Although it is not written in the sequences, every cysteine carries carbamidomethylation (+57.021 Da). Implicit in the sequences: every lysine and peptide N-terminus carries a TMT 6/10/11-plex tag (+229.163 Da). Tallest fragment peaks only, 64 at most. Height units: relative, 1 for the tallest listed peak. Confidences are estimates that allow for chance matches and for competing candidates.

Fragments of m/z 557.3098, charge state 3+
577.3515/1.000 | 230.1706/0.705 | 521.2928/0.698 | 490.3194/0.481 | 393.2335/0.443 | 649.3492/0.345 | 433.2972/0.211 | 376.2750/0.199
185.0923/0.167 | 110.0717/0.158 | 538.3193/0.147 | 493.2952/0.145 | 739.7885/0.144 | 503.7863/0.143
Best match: YQQTTEISGGK
Confidence: near certain
Modified residues: only the fixed ones
Theoretical neutral mass: 1668.9088 Da
Mass error: -0.8 ppm
Explained intensity: 85%
Protein: Gastrotropin (fabp6, Q6IMW5)
Order not shown by the fragments: T4-I7
Marked peaks:
* 376.2750 = y1
* 433.2972 = y2
* 490.3194 = y3
* 577.3515 = y4
* 393.2335 = b1
* 521.2928 = b2
* 649.3492 = b3
* 493.2952 = a2
* 230.1706 = cleaved tag

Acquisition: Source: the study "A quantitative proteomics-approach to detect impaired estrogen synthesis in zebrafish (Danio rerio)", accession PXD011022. The sample under study is from Danio rerio. Sample details: material: liver; time: 21 days exposure. Protease for the digest: trypsin. The peptides were measured on Q Exactive.